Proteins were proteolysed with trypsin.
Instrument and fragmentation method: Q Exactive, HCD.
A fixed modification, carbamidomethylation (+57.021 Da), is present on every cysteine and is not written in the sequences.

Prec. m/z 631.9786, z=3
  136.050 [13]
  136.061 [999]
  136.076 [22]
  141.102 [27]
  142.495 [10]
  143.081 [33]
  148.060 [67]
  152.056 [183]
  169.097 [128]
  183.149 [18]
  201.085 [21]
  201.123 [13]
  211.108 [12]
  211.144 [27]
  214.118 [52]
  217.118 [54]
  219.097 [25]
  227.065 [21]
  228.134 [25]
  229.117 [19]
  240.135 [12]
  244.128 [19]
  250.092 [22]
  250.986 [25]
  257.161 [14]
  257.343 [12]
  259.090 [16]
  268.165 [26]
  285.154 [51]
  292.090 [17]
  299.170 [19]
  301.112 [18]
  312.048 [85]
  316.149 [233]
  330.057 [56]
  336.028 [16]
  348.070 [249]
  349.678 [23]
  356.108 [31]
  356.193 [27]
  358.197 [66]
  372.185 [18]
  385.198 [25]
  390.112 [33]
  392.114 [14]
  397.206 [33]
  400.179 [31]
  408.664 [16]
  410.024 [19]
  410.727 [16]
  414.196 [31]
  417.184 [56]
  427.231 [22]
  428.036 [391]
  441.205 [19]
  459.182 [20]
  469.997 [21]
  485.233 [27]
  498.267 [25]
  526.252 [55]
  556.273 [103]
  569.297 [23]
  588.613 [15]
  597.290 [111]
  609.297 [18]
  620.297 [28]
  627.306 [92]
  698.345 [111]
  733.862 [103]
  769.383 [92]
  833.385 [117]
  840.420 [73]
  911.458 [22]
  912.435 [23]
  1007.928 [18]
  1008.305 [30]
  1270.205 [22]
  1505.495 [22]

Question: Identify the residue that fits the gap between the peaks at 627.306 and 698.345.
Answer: Observed difference: 71.039. Matching residue: alanine (A). Residue mass: 71.037.

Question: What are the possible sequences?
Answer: AAAAEAAAAAAAAPAVEEAPAE [99%]

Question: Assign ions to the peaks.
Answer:
| m/z | ion |
|---|---|
| 143.081 | b2 |
| 148.060 | y1 |
| 201.085 | y2-H2O |
| 214.118 | b3 |
| 219.097 | y2 |
| 240.135 | int. AAP |
| 257.161 | a4 |
| 268.165 | int. PAV |
| 285.154 | b4 |
| 316.149 | y3 |
| 397.206 | int. PAVE |
| 414.196 | b5 |
| 485.233 | b6 |
| 526.252 | int. PAVEE |
| 556.273 | b7 |
| 597.290 | int. PAVEEA |
| 609.297 | b8-H2O |
| 627.306 | b8 |
| 698.345 | b9 |
| 769.383 | b10 |
| 840.420 | b11 |
| 911.458 | b12 |
| 912.435 | y9 |

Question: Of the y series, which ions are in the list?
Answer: y1, y2, y3 and y9.

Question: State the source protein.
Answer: Small ribosomal subunit protein bS16 (rpsP, B8GVS9), residues 129 to 150.